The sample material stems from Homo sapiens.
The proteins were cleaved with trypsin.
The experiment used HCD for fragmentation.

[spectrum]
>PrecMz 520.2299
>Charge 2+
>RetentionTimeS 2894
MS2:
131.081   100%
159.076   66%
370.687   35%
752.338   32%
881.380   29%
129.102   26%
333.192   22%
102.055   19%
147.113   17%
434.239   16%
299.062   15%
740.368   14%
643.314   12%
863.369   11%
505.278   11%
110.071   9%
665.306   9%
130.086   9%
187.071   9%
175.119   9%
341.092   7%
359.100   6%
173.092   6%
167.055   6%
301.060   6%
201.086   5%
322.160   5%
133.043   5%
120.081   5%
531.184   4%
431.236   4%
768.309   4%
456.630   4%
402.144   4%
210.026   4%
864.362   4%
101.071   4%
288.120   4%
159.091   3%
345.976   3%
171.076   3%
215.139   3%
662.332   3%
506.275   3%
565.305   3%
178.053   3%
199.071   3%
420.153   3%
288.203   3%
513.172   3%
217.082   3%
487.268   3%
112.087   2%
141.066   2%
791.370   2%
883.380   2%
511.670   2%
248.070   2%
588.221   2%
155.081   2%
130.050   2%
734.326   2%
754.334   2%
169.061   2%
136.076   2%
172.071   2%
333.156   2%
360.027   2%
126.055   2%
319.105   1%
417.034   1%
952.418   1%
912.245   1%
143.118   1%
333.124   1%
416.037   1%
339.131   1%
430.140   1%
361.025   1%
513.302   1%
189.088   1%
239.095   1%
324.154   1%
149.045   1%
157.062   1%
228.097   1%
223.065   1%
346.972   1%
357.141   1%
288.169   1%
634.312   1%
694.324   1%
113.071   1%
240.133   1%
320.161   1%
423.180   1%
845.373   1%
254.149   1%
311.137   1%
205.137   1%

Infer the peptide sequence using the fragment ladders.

Neutral precursor mass: 1038.445 Da, from m/z 520.2299 at charge 2+.

Beginning at water plus a proton (19.018), read the y ions from the C-terminus:
y1 147.113: +128.095 = K
y2 333.192: +186.079 = W
y3 434.239: +101.047 = T
y4 505.278: +71.039 = A
y5 665.306: +160.028 = C(+57.02)
y6 752.338: +87.032 = S
y7 881.380: +129.042 = E
y8 952.418: +71.038 = A
The gap from the last y ion to the whole peptide (MH+) is 87.03, which corresponds to S

Beginning at a proton (1.007), read the b ions from the N-terminus:
b2 159.076: +158.069 = a gap that may be A + S, or G + T (this step gives no order)
b3 288.120: +129.044 = E

So the match is SAESC[Carbamidomethyl]ATWK, and its mass works out to 1038.444 Da.

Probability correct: 99%
Fragment annotation:
102.055	E immonium
129.102	y1-H2O
130.086	y1-NH3
131.081	a2
133.043	C(cam) immonium
141.066	b2-H2O
147.113	y1
155.081	int. AT-H2O
159.076	b2
159.091	W immonium
173.092	int. AT
189.088	int. ES-CO
199.071	int. ES-H2O
201.086	int. AE
217.082	int. ES
248.070	int. SC[Carbamidomethyl]
288.120	b3
319.105	int. SC[Carbamidomethyl]A
324.154	y5-H2O(2+)
333.124	int. C[Carbamidomethyl]AT
333.156	y5(2+)
333.192	y2
357.141	b4-H2O
420.153	int. SC[Carbamidomethyl]AT
434.239	y3
487.268	y4-H2O
505.278	y4
665.306	y5
734.326	y6-H2O
752.338	y6
863.369	y7-H2O
864.362	y7-NH3
881.380	y7
952.418	y8